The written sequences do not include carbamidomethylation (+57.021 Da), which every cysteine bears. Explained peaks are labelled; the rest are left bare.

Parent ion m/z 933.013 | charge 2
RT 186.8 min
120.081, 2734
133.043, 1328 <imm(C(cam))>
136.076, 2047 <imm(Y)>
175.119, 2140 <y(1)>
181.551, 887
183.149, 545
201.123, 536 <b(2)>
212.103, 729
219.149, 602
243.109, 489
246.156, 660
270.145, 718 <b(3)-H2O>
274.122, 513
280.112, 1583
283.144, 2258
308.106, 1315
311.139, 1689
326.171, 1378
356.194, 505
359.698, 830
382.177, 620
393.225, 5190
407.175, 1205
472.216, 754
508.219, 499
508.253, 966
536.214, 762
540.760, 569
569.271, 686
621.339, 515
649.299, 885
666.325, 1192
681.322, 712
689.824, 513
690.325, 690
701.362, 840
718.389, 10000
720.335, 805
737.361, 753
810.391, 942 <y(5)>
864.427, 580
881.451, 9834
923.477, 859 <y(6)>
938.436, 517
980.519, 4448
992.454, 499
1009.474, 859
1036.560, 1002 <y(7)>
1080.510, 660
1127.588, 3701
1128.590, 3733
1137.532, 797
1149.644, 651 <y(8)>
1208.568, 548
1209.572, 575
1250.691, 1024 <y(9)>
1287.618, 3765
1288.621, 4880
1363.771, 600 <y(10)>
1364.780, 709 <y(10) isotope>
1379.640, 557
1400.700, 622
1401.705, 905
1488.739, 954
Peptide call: LSSDVLTLLIK[Propionyl]QYCR - outside chance

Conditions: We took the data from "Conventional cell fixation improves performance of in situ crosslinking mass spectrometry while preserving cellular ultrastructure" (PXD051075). Species in the dataset: Escherichia coli and Homo sapiens. The sample: strain: A549; material: cells; treatment: 4% formaldehyde fixation; dose: 1 mM labeling reagent; time: 30 min labeling; medium: Ham's F-12K with 10% FBS. Digestion was done with trypsin. MS instrument: Orbitrap Eclipse | fragmentation: HCD.